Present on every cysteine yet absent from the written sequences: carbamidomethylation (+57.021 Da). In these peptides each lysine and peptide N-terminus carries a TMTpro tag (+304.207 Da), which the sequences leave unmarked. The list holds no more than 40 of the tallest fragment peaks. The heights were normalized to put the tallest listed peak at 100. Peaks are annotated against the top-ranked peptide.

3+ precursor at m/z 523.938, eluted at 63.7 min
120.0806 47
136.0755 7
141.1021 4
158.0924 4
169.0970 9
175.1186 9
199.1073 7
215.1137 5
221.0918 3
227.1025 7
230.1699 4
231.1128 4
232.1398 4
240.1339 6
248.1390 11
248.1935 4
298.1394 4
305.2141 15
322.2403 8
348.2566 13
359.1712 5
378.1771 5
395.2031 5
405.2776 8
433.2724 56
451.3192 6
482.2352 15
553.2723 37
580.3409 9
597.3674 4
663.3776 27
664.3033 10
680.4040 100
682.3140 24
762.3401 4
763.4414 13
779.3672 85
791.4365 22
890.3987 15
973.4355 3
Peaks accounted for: [(175.1186, "y_1"), (232.1398, "y_2"), (395.2031, "y_3"), (482.2352, "y_4"), (553.2723, "y_5"), (682.3140, "y_6"), (779.3672, "y_7"), (433.2724, "b_1"), (580.3409, "b_2"), (663.3776, "b_3"), (791.4365, "b_4"), (158.0924, "y_1-17"), (215.1137, "y_2-17"), (378.1771, "y_3-17"), (664.3033, "y_6-18"), (762.3401, "y_7-17"), (890.3987, "y_8-17"), (973.4355, "y_9-17"), (405.2776, "a_1"), (763.4414, "a_4"), (199.1073, "int. PE-28"), (221.0918, "int. YG"), (227.1025, "int. PE"), (231.1128, "int. FT(-h2o)"), (298.1394, "int. PEA"), (359.1712, "int. FT(-h2o)Q"), (120.0806, "immonium F"), (136.0755, "immonium Y"), (305.2141, "tag ion")]
Best hit: QFT(-h2o)QPEASYGR (probable)
Share of listed intensity explained: 73%
Protein match: Drebrin-like protein (Dbnl, Q9JHL4)
Organism: Rattus norvegicus
Measured neutral mass: 1568.792 Da
Residues the ladder does not order: none

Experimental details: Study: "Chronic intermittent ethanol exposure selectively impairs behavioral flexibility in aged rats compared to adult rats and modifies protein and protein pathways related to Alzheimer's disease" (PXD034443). Sample from Rattus norvegicus. Experimental condition: material: hippocampus; time: aged (70 weeks old at start); extract: phosphopeptide enrichment; tmt mix: ethanol gavage and water gavage rats; fraction: 5. The digest was prepared with trypsin. Acquisition instrument: Q Exactive HF.